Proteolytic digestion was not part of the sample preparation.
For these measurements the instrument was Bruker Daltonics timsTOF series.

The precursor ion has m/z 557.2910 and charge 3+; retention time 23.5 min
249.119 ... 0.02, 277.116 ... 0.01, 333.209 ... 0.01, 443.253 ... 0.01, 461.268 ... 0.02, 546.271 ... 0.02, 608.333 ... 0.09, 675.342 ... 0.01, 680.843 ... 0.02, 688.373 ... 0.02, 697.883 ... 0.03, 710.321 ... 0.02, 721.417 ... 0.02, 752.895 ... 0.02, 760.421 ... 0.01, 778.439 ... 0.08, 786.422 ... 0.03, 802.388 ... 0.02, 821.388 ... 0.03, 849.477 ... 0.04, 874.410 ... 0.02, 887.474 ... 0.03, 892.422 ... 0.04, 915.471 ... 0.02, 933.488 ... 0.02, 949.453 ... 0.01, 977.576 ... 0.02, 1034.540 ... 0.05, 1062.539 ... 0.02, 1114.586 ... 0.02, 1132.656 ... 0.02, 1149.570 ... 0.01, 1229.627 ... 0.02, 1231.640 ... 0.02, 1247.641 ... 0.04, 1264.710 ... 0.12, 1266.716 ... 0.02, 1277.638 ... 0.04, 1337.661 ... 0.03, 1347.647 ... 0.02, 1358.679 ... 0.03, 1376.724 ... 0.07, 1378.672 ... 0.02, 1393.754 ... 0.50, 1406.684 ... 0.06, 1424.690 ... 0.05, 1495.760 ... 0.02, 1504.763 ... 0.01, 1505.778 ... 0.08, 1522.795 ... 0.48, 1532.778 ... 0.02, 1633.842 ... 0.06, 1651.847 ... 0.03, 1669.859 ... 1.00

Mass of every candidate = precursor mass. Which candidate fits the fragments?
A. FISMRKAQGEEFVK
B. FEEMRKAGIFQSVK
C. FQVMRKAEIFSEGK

Candidate B.

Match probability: 99%
Fragment annotation:
1669.859,prec+
1393.754,y(12)+
1522.795,y(13)+
1264.710,y(11)+
608.333,y(5)+
778.439,y(7)+
1376.724,y(12)-NH3+
1406.684,b(12)-H2O+
1424.690,b(12)+
1034.540,a(9)+
849.477,y(8)+
892.422,b(7)+
821.388,b(6)+
1337.661,b(11)+
249.119,a(2)+
461.268,y(4)+
752.895,y(13)-H2O++
688.373,y(12)-H2O++
1062.539,b(9)+
977.576,y(9)+
874.410,b(7)-H2O+
721.417,y(6)+
1504.763,y(13)-H2O+
443.253,y(4)-H2O+
333.209,y(3)+
277.116,b(2)+
760.421,y(7)-H2O+
949.453,b(8)+